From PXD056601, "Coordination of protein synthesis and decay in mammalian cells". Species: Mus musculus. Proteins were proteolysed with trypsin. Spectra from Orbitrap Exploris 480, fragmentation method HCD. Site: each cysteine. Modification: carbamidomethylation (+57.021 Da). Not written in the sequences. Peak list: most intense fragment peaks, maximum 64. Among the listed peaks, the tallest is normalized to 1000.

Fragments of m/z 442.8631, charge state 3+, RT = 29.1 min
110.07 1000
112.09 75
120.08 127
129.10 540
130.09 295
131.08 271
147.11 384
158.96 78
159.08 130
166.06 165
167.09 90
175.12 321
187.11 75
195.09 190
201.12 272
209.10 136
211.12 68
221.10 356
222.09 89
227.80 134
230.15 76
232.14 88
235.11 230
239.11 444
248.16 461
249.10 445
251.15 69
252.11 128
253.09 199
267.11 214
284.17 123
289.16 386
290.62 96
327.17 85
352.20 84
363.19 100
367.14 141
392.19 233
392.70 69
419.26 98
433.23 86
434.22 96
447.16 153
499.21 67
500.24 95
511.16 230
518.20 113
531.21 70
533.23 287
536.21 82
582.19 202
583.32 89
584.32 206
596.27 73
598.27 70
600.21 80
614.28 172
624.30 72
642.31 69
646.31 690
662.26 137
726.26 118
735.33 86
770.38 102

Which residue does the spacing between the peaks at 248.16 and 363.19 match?
Observed difference: 115.03. Matching residue: aspartate (D). Residue mass: 115.03.

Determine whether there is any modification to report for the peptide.
Yes, this peptide carries oxidation on M3.

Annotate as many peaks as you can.
y1+ +K = 147.11, y2+ +T = 248.16, y3+ +D = 363.19, y4+ +H = 500.24, y5+ +N = 614.28, b2+ +EH = 267.11, b5+ +M(+15.99)DA = 600.21, y1-H2O+ = 129.10, y1-NH3+ = 130.09, y2-H2O+ = 230.15, y5-H2O+ = 596.27, b2-H2O+ = 249.10, b4-H2O+ = 511.16, b5-CH4SO+ = 536.21, b5-H2O+ = 582.19, b9-H2O++ = 531.21, a2+ = 239.11, NHD internal = 367.14, imm(H) = 110.07

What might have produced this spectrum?
  EHM(+15.99)DAINHDTK | 0.99

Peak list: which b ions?
b2 and b5.

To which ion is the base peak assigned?
You are looking at imm(H) at m/z 110.07, which corresponds to the immonium ion of histidine.

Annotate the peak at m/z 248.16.
m/z 248.16: y2+, the last 2 residues (TK), charge 1+.

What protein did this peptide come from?
Structural maintenance of chromosomes protein 3 (Smc3, Q9CW03), residues 910 to 920.